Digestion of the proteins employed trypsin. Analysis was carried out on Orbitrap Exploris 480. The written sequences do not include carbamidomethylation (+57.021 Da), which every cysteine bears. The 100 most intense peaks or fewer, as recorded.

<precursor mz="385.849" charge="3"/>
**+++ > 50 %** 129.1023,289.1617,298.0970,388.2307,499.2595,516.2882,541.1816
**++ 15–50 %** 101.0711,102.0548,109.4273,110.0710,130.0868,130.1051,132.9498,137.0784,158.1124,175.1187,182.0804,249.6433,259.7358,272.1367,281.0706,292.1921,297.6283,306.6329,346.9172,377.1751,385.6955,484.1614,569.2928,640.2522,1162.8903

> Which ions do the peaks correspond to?
175.1187 y1
289.1617 y2
388.2307 y3
516.2882 y4
298.0970 b2
484.1614 b4
541.1816 b5
640.2522 b6
272.1367 y2-NH3
499.2595 y4-NH3
101.0711 immonium Q
102.0548 immonium E
110.0710 immonium H

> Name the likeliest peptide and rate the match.
CHGEGVQVNR
Conf.: secure
Could also be: none

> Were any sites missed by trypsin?
No site was missed.